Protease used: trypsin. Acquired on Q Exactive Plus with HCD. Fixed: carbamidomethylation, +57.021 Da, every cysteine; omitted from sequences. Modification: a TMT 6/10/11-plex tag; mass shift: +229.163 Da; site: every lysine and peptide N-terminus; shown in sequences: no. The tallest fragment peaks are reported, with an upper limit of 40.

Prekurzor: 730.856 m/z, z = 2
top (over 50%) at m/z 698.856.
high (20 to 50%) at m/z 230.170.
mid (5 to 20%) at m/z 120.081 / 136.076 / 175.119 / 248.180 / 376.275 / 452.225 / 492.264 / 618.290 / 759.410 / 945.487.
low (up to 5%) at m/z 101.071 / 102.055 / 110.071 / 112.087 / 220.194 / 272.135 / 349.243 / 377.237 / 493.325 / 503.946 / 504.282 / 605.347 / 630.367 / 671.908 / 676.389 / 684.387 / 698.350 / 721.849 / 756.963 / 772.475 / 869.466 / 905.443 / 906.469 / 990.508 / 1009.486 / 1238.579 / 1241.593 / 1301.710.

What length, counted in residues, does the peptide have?
10 residues in total.

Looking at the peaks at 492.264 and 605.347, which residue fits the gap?
The residue matching the gap of 113.083 is leucine or isoleucine (L/I), residue mass 113.084.

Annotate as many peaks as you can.
175.119 y1 +R, 452.225 y3 +YN, 377.237 b1 +F, 492.264 b2 +D, 605.347 b3 +L, 676.389 b4 +A, 1009.486 b7 +M(+15.99)AD, 272.135 y2-NH3, 905.443 y8-CH4SO, 945.487 b7-CH4SO, 349.243 a1, 698.856 parent-CH4SO^2, 721.849 parent-H2O^2, 112.087 imm(R-NH3), 120.081 imm(F), 136.076 imm(Y), 230.170 tag ion

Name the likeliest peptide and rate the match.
{"FDLAM(+15.99)ADYNR": "very strong, 99%"}

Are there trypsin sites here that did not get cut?
It has none.

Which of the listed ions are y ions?
y1 and y3.